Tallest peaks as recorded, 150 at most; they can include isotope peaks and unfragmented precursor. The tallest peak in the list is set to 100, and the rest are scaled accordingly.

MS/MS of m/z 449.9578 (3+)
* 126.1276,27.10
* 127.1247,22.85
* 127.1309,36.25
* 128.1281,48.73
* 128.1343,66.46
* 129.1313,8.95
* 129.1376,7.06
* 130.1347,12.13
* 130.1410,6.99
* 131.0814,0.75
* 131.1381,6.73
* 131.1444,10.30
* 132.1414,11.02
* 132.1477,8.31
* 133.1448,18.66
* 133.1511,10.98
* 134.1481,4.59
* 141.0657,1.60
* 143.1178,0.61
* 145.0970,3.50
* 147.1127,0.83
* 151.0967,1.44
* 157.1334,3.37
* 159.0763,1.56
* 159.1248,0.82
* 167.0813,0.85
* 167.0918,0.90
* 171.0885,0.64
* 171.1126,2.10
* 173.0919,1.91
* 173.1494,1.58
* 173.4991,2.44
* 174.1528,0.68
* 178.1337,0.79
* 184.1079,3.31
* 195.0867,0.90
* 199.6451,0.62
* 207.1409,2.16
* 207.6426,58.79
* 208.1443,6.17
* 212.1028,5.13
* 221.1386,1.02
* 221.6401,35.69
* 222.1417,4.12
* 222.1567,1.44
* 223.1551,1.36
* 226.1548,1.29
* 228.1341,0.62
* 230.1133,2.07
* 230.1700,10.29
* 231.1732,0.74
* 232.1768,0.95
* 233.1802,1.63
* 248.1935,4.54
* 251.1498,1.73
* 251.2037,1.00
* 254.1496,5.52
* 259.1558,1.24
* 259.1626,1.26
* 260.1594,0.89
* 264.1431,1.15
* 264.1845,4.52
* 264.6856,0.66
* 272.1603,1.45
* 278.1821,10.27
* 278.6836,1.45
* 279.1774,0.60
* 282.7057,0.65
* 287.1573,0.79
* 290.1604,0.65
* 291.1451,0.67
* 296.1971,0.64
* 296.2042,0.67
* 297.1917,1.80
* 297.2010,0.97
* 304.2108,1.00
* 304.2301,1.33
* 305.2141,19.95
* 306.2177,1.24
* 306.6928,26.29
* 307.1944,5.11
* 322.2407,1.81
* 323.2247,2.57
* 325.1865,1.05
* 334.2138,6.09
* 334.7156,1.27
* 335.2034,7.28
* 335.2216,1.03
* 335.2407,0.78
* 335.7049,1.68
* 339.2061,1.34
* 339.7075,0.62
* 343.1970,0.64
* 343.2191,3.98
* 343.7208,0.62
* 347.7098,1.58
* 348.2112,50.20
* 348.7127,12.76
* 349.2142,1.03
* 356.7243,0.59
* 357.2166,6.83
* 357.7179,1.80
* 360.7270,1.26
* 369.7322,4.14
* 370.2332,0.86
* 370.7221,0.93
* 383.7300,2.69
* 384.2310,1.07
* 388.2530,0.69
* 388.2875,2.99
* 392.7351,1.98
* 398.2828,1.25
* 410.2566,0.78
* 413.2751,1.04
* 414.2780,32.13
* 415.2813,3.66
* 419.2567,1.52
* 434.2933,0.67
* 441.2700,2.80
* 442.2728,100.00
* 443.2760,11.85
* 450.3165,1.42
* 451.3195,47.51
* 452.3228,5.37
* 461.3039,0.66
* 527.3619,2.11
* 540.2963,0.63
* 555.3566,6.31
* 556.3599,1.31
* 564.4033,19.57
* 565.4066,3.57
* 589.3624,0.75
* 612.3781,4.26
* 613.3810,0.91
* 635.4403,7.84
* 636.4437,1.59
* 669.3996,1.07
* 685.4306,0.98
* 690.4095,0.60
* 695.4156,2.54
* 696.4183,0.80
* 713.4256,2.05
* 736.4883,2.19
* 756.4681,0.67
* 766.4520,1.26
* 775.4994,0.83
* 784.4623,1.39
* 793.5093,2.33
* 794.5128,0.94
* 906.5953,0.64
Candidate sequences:
- (+304.21)-HLGTAIK(+304.21), toss-up, 50%
- (+304.21)-HLGATIK(+304.21), long shot, 5%
Two adjacent residues could be the other way round.
Measured neutral mass: 1346.852 Da
Peaks accounted for (top candidate): 564.4033: y2 | 282.7057: y2++ | 635.4403: y3 | 736.4883: y4 | 793.5093: y5 | 906.5953: y6 | 442.2728: b1 | 221.6401: b1++ | 555.3566: b2 | 278.1821: b2++ | 612.3781: b3 | 306.6928: b3++ | 713.4256: b4 | 357.2166: b4++ | 784.4623: b5 | 392.7351: b5++ | 434.2933: y1-NH3 | 775.4994: y5-H2O | 388.2530: y5-H2O++ | 695.4156: b4-H2O | 348.2112: b4-H2O++ | 766.4520: b5-H2O | 383.7300: b5-H2O++ | 414.2780: a1 | 527.3619: a2 | 685.4306: a4 | 756.4681: a5 | 131.0814: internal GT-CO | 141.0657: internal GT-H2O | 143.1178: internal LG-CO | 145.0970: internal TA-CO | 159.0763: internal GT | 171.1126: internal LG | 173.0919: internal TA | 212.1028: internal GTA-H2O | 230.1133: internal GTA | 254.1496: internal LGT-H2O | 272.1603: internal LGT | 343.1970: internal LGTA | 305.2141: intact tag | 126.1276: reporter | 127.1247: reporter | 127.1309: reporter | 128.1281: reporter | 128.1343: reporter | 129.1313: reporter | 129.1376: reporter | 130.1347: reporter | 130.1410: reporter | 131.1381: reporter | 131.1444: reporter | 132.1414: reporter | 132.1477: reporter | 133.1448: reporter | 133.1511: reporter | 134.1481: reporter | 222.1417: b1++ 13C | 278.6836: b2++ 13C | 306.2177: intact tag 13C | 307.1944: b3++ 13C | 348.7127: b4-H2O++ 13C | 349.2142: b4-H2O++ 13C2 | 357.7179: b4++ 13C | 384.2310: b5-H2O++ 13C | 415.2813: a1 13C | 443.2760: b1 13C | 556.3599: b2 13C | 565.4066: y2 13C | 613.3810: b3 13C | 636.4437: y3 13C | 696.4183: b4-H2O 13C | 794.5128: y5 13C

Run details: Organism(s): Rattus norvegicus. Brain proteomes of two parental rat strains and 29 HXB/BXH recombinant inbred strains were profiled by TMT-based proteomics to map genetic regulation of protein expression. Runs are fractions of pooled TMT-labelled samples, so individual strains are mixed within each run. Conditions of this sample: material: whole brain. Digestion of the proteins employed trypsin. Instrument used: Orbitrap Fusion. Fragmentation used: HCD.